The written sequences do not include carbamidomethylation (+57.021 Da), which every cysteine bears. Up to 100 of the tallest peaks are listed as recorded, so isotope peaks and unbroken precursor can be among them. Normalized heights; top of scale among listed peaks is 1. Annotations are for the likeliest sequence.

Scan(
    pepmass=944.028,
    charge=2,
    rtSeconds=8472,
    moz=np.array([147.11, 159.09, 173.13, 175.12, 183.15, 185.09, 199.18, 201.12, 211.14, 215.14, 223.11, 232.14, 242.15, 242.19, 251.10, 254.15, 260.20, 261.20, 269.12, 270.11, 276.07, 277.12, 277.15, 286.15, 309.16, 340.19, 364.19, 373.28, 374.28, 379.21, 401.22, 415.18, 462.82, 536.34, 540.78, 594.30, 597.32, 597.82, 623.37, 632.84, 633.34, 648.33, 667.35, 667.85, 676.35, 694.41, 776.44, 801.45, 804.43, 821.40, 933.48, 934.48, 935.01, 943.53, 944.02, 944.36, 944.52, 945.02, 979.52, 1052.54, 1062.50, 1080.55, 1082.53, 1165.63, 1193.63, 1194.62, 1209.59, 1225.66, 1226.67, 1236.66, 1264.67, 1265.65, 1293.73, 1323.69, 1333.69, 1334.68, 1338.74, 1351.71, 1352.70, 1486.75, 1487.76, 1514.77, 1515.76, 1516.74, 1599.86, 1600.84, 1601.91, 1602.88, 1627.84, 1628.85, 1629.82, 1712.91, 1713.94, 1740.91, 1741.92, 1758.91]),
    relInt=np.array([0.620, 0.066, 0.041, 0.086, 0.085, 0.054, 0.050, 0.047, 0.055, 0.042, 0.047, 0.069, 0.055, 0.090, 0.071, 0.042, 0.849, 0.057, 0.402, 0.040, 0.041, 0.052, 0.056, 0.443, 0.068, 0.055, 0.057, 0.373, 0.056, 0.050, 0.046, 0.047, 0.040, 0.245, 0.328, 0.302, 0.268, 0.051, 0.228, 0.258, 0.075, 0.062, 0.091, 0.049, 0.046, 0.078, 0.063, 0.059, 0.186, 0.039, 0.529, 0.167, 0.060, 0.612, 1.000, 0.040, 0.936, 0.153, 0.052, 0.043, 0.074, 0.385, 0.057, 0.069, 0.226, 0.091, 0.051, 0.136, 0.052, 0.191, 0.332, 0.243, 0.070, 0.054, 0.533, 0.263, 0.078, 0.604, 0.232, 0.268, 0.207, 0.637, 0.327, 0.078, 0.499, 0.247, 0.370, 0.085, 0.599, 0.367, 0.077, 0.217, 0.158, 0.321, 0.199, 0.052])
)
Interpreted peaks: 944.02 -> precursor++, 944.52 -> precursor++ isotope, 260.20 -> y2+, 1514.77 -> b13+, 147.11 -> y1+, 1351.71 -> b12+, 1627.84 -> b14+, 1333.69 -> b12-H2O+, 933.48 -> b8+, 286.15 -> b2+, 269.12 -> b2-NH3+, 1080.55 -> b9+, 373.28 -> y3+, 1601.91 -> y14+, 1628.85 -> b14+ isotope, 1264.67 -> b11+, 540.78 -> b9++, 1515.76 -> b13+ isotope, 1740.91 -> b15+, 594.30 -> b5+, 597.32 -> b10++, 1334.68 -> b12-H2O+ isotope, 632.84 -> b11++, 536.34 -> y4+, 623.37 -> y5+, 1193.63 -> b10+, 1741.92 -> b15+ isotope, 804.43 -> b7+, 934.48 -> b8+ isotope, 945.02 -> precursor++ 2nd isotope, 667.35 -> b12-H2O++, 242.19 -> y2-H2O+, 183.15 -> int. PI-CO, 694.41 -> y6+, 633.34 -> b11++ isotope, 251.10 -> int. SY, 309.16 -> int. PPN, 776.44 -> a7+, 648.33 -> int. PPNPIE, 801.45 -> y14++, 261.20 -> y2+ isotope, 364.19 -> int. SYL, 374.28 -> y3+ isotope, 277.15 -> int. YL, 211.14 -> int. PI, 340.19 -> int. PIE, 597.82 -> b10++ isotope, 667.85 -> b12-H2O++ isotope, 223.11 -> int. SY-CO, 676.35 -> b12++
Candidates, best first:
* ERPPNPIEFLASYLLK 0.98
Matched intensity: 73%
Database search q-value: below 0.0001
Protein's organism: Homo sapiens
Precursor neutral mass: 1886.041 Da
Order taken from the database: E1-R2, P3-N5, P6-I7

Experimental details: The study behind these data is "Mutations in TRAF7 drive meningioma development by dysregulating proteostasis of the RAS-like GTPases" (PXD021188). Sample source (organism): Homo sapiens. Sample conditions: material: primary meningeal cells; extract: tryptic digest, total proteome. Enzymatic digestion was performed using trypsin. Spectra were acquired on Q Exactive HF.